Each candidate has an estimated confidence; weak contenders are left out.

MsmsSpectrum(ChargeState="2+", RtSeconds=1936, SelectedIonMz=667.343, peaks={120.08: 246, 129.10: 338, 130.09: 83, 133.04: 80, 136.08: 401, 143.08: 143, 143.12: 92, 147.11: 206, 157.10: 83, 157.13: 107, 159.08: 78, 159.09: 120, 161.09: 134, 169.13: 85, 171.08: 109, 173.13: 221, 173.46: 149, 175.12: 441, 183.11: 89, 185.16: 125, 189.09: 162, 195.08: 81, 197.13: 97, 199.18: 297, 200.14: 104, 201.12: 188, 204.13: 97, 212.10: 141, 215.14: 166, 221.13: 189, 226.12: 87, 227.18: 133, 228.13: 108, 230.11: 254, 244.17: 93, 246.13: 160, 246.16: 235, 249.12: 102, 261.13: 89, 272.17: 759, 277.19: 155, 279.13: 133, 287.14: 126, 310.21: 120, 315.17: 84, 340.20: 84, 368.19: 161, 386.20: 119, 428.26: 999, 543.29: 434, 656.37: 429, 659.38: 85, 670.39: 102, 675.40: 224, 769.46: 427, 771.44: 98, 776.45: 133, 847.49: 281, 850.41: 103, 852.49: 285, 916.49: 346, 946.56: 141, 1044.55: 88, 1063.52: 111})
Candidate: TSTQM[Oxidation]LLDGPVR
Estimated confidence: almost certain, 99%
Modified residues: oxidation on M5 | Intensity explained: 32% | Bond coverage: 8 of 11
Peak annotations: y4 428.26, y1 175.12, y5 543.29, y6 656.37, y7 769.46, y8 916.49, y8-CH4SO 852.49, b2 189.09, a2 161.09, b2-H2O 171.08, y9 1044.55

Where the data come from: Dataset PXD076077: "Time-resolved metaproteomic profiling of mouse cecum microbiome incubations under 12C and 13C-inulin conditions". Mouse cecal microbial communities were incubated anaerobically in diluted medium with inulin, either unlabeled or uniformly 13C-labeled, to trace substrate assimilation into proteins by proteomic stable isotope probing. Samples were taken over a 24-hour time course (0–24 h) with biological replicates and analysed by label-free metaproteomics. Peptides were generated by digestion with trypsin. For these measurements the instrument was Orbitrap Fusion and fragmentation was done by HCD.